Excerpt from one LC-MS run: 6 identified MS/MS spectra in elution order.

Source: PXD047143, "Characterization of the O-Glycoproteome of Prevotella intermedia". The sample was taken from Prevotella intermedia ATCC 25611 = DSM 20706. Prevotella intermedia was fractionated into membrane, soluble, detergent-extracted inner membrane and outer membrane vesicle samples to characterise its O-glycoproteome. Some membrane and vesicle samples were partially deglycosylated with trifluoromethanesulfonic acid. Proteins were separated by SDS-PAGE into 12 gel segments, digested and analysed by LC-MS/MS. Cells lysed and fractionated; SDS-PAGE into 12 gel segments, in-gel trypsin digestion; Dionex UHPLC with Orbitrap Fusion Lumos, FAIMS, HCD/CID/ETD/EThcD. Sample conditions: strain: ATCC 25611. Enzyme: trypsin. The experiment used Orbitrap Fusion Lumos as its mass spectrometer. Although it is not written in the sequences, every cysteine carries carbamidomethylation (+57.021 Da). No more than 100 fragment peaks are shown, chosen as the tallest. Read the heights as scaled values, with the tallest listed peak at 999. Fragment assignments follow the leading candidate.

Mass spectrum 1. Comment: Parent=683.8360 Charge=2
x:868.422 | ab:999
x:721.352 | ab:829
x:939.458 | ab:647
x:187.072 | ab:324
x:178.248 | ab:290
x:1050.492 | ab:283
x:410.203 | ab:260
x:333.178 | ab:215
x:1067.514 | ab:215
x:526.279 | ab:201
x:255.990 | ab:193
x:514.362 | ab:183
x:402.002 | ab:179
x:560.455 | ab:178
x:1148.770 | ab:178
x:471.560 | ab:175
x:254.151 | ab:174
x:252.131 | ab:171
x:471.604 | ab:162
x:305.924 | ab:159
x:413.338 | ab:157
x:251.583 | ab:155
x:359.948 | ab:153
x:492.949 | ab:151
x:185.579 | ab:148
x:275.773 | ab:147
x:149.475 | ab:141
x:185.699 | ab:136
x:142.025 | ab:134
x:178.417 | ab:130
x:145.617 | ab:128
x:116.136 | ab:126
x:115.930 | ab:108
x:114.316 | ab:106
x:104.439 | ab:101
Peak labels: 868.422 -> y8 | 721.352 -> y7 | 939.458 -> y9 | 187.072 -> b2 | 1050.492 -> y10-17 | 410.203 -> b4-18 | 333.178 -> y3 | 1067.514 -> y10
Assignment: EGIQAFGPYAADK - confident
Calculated mass: 1365.6565 Da
Share of listed intensity explained: 47%
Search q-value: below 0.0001

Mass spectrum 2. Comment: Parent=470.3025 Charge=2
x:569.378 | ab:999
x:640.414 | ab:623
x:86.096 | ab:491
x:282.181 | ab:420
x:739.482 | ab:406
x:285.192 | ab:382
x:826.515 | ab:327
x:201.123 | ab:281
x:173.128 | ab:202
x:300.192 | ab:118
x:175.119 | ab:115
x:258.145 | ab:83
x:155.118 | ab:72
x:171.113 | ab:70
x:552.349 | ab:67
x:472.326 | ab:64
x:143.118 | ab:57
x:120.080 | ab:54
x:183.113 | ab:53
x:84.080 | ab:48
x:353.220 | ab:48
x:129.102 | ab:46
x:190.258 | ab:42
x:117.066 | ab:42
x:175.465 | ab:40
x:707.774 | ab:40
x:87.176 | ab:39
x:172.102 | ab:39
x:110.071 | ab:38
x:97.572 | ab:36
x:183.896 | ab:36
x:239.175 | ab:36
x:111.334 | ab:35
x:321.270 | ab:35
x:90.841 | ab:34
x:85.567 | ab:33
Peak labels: 569.378 -> y5 | 640.414 -> y6 | 86.096 -> immonium L/I | 282.181 -> b3-18 | 739.482 -> y7 | 285.192 -> y5^2 | 201.123 -> b2 | 173.128 -> a2 | 300.192 -> b3 | 175.119 -> y1 | 171.113 -> int. VA | 552.349 -> y5-17 | 472.326 -> y4 | 143.118 -> int. VA-28 | 183.113 -> b2-18 | 353.220 -> b4-18
Assignment: SIVAPAIIR - fairly confident
Calculated mass: 938.5913 Da
Share of listed intensity explained: 79%
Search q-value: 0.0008

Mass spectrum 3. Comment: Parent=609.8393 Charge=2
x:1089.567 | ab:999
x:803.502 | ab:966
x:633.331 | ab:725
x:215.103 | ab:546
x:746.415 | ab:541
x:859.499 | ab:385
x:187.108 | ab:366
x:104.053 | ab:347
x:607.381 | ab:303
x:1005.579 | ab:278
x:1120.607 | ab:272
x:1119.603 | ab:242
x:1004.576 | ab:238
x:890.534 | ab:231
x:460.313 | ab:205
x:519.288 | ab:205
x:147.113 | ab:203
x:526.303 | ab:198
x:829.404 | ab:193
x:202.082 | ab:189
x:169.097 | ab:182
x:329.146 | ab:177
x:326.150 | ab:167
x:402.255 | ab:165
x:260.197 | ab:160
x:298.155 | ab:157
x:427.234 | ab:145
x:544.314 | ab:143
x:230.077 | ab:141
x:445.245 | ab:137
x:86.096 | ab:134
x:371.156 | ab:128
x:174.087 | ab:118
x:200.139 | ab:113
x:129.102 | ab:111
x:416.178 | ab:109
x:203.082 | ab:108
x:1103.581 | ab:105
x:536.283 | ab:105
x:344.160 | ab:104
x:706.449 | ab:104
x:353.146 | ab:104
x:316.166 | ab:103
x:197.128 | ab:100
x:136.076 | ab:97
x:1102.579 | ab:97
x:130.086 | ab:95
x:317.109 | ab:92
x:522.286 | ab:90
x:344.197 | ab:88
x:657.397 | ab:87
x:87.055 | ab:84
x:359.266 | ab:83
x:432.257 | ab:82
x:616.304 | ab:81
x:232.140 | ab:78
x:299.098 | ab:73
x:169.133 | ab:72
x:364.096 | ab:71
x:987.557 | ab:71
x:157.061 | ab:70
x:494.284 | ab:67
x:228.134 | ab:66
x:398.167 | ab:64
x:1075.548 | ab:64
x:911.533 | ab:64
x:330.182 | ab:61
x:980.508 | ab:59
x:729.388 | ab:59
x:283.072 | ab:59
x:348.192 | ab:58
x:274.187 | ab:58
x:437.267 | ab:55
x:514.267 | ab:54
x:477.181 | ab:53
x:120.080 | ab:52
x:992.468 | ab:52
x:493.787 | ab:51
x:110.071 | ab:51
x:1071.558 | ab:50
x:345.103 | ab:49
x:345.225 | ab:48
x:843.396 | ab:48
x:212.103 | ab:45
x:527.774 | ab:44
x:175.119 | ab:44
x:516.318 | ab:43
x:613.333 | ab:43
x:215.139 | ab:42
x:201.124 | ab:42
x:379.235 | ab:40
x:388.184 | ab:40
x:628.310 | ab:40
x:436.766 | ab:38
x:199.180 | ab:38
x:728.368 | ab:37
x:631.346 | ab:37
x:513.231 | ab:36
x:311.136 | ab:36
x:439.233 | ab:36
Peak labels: 803.502 -> y7 | 215.103 -> b2 | 187.108 -> a2 | 607.381 -> y5 | 1005.579 -> y9 13C | 1120.607 -> y10 13C | 1119.603 -> y10 | 1004.576 -> y9 | 890.534 -> y8 | 460.313 -> y4 | 147.113 -> y1 | 329.146 -> b3 | 402.255 -> y7^2 | 260.197 -> y2 | 544.314 -> int. PVFTV | 445.245 -> int. PVFT | 86.096 -> immonium L/I | 129.102 -> y1-18 | 416.178 -> b4 | 1103.581 -> y10-17 13C | 706.449 -> y6 | 1102.579 -> y10-17 | 130.086 -> y1-17 | 317.109 -> int. DNS | 344.197 -> int. PVF | 657.397 -> int. PVFTVI | 87.055 -> immonium N | 359.266 -> y3 | 299.098 -> int. DNS-18 | 987.557 -> y9-17 | 494.284 -> y9-17^2 | 398.167 -> b4-18 | 330.182 -> int. VFT-18 | 348.192 -> int. VFT | 120.080 -> immonium F | 493.787 -> y9-18^2 | 843.396 -> b8-17 | 388.184 -> a4 | 436.766 -> y8-18^2 | 513.231 -> b5 | 311.136 -> b3-18
Assignment: VDNSPVFTVIK - confident
Calculated mass: 1217.6656 Da
Share of listed intensity explained: 46%
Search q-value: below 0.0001

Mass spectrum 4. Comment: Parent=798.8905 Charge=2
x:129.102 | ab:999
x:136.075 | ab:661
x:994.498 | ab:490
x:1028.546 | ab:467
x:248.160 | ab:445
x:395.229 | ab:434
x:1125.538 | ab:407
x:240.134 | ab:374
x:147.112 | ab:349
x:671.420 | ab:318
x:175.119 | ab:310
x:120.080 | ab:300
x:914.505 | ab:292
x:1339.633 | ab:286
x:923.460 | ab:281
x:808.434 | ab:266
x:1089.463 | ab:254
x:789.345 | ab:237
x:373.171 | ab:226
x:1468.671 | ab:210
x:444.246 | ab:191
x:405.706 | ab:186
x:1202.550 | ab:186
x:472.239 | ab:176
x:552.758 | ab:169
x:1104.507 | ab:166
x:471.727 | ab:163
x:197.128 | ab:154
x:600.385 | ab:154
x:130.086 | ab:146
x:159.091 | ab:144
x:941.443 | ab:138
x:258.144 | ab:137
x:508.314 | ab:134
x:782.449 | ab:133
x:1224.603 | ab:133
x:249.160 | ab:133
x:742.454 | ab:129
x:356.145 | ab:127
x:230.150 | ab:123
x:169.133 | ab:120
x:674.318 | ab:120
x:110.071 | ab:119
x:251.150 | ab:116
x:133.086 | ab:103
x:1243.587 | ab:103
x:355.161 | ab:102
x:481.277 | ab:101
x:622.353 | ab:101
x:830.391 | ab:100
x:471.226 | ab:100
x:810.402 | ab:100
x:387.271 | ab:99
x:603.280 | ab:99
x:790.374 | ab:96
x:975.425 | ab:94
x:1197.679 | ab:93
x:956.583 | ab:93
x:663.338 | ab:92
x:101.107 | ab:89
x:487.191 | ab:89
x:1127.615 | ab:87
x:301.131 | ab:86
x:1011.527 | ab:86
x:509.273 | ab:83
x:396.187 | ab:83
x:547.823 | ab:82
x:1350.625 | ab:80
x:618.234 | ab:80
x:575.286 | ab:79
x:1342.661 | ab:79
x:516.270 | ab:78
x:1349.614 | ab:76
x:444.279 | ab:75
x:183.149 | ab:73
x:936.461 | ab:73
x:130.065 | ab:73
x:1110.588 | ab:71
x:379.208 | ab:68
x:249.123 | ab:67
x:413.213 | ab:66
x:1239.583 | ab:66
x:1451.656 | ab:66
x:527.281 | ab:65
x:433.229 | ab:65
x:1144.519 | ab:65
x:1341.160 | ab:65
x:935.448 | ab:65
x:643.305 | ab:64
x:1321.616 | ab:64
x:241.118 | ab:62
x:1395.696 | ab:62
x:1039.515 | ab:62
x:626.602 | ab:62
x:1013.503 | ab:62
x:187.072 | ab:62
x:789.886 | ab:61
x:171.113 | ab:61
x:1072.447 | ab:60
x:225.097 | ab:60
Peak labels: 129.102 -> y1-18 | 994.498 -> y8 | 248.160 -> y2 | 395.229 -> y3 | 1125.538 -> y9 | 240.134 -> b2-18 | 147.112 -> y1 | 120.080 -> immonium F | 1339.633 -> y11 | 923.460 -> y7 | 808.434 -> y6 | 1089.463 -> b9 | 789.345 -> b7 | 373.171 -> b3 | 1468.671 -> y12 | 444.246 -> a4 | 1202.550 -> b10 | 472.239 -> b4 | 130.086 -> y1-17 | 159.091 -> immonium W | 258.144 -> b2 | 508.314 -> y4 | 1224.603 -> y10 | 356.145 -> b3-17 | 230.150 -> a2 | 674.318 -> b6 | 355.161 -> b3-18 | 622.353 -> y5 | 603.280 -> b5 | 790.374 -> prec-17^2 | 975.425 -> b8 | 101.107 -> a1 | 487.191 -> int. ADWN | 301.131 -> int. WN | 1350.625 -> b11 13C | 575.286 -> a5 | 1349.614 -> b11 | 249.123 -> int. FT | 1451.656 -> y12-17 | 1321.616 -> y11-18 | 241.118 -> b2-17 | 187.072 -> int. AD | 789.886 -> prec-18^2 | 1072.447 -> b9-17
Assignment: KEDVMADWNIFTK - confident
Calculated mass: 1595.7654 Da
Share of listed intensity explained: 56%
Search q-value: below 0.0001

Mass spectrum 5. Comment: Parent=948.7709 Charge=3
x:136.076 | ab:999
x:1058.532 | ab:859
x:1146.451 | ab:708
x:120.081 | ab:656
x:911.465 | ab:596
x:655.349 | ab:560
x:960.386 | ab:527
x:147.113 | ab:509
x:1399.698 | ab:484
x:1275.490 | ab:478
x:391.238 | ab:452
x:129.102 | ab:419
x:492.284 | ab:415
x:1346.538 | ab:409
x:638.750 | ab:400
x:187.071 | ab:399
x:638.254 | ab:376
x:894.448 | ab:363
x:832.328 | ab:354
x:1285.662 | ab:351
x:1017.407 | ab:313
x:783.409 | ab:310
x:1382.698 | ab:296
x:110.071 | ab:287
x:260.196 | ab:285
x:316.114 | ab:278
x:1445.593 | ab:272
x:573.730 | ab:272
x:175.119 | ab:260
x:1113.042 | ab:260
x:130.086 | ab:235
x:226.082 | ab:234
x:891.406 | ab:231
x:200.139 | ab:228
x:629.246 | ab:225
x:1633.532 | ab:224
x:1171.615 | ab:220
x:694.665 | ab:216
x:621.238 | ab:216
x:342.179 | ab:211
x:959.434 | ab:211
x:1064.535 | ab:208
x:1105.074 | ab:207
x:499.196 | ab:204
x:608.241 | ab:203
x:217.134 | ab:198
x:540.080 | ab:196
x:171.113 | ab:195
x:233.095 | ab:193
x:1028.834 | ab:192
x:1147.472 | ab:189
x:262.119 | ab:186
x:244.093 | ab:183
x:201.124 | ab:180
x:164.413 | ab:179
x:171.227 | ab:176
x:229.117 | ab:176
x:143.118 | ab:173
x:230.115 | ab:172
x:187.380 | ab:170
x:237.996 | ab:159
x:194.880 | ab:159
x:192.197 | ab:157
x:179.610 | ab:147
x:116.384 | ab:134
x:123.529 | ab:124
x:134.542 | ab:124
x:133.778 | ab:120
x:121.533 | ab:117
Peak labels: 136.076 -> immonium Y | 1058.532 -> y8 | 1146.451 -> b10 | 120.081 -> immonium F | 911.465 -> y7 | 655.349 -> y5 | 960.386 -> b8 | 147.113 -> y1 | 1399.698 -> y11 | 1275.490 -> b11 | 391.238 -> y3 | 129.102 -> y1-18 | 492.284 -> y4 | 1346.538 -> b12 | 638.750 -> b11^2 13C | 187.071 -> int. GE | 638.254 -> b11^2 | 894.448 -> y7-17 | 832.328 -> b7 | 1285.662 -> y10 | 1017.407 -> b9 | 783.409 -> y6 | 110.071 -> immonium H | 260.196 -> y2 | 316.114 -> int. GEE | 1445.593 -> b13 | 573.730 -> b10^2 | 130.086 -> y1-17 | 629.246 -> b11-18^2 | 1171.615 -> y9 | 342.179 -> int. NNL | 171.113 -> int. AV | 233.095 -> int. TM | 143.118 -> int. AV-28 | 230.115 -> int. TQ
Assignment: SPMHDYTQGEEAVNNLFQQYTMLK - confident
Calculated mass: 2843.2895 Da
Share of listed intensity explained: 68%
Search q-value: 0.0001

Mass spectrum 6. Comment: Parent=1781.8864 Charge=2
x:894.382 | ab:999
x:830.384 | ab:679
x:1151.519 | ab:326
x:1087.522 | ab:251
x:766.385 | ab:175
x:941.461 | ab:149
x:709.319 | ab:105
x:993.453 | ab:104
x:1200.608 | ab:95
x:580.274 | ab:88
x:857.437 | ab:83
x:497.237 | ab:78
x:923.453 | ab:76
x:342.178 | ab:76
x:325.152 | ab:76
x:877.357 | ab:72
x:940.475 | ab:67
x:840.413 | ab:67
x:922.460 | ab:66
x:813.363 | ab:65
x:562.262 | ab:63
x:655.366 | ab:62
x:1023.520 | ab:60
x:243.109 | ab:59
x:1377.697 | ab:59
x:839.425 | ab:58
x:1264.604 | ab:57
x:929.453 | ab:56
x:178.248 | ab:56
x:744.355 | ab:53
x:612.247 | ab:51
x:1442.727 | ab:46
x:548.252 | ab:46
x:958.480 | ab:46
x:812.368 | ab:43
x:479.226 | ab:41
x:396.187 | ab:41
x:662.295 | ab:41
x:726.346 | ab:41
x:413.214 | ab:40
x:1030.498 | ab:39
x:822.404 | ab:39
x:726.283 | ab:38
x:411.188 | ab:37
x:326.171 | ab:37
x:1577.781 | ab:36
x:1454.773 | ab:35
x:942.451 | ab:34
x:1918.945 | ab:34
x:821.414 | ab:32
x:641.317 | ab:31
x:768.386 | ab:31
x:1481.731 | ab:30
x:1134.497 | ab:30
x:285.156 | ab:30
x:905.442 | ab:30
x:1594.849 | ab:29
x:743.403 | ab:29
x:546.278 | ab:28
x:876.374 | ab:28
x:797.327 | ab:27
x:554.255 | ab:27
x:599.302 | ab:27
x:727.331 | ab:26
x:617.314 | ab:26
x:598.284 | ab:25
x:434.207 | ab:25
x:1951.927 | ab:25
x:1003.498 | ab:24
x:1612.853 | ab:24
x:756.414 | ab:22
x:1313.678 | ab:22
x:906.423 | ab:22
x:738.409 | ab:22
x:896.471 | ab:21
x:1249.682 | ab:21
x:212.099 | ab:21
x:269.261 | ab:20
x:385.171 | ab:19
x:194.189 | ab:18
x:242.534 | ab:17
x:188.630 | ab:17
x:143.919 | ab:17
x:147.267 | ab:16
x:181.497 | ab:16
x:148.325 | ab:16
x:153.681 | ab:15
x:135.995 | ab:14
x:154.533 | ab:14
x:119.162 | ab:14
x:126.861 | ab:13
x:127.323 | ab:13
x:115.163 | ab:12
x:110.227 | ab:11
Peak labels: 894.382 -> y8 | 830.384 -> y8-64 | 1151.519 -> y11 | 1087.522 -> y11-64 | 941.461 -> b9-17 | 993.453 -> y9 | 1200.608 -> y12-64 | 857.437 -> b8 | 497.237 -> b5-17 | 923.453 -> y18-18^2 | 342.178 -> b3 | 325.152 -> b3-17 | 877.357 -> y8-17 | 940.475 -> b9-18 | 840.413 -> b8-17 | 655.366 -> int. PTETLL | 1023.520 -> y20-18^2 | 243.109 -> b2 | 1377.697 -> y13 | 839.425 -> b8-18 | 1264.604 -> y12 | 929.453 -> y9-64 | 744.355 -> b7 | 612.247 -> y5 | 1442.727 -> y14-64 | 548.252 -> y5-64 | 958.480 -> b9 | 396.187 -> b4-17 | 662.295 -> y6-64 | 726.346 -> b7-18 | 413.214 -> b4 | 1030.498 -> y10-64 | 726.283 -> y6 | 1577.781 -> y15 | 1481.731 -> b14-18 | 1134.497 -> y11-17 | 285.156 -> int. NVA | 1594.849 -> b15-18 | 797.327 -> y7 | 727.331 -> b7-17 | 598.284 -> b6-17 | 434.207 -> y4-64 | 1612.853 -> b15
Assignment: QNVATTELTPTETLLSATNAELIGTVPANNM(ox)M(ox)GK - fairly confident
Calculated mass: 3561.7542 Da
Share of listed intensity explained: 72%
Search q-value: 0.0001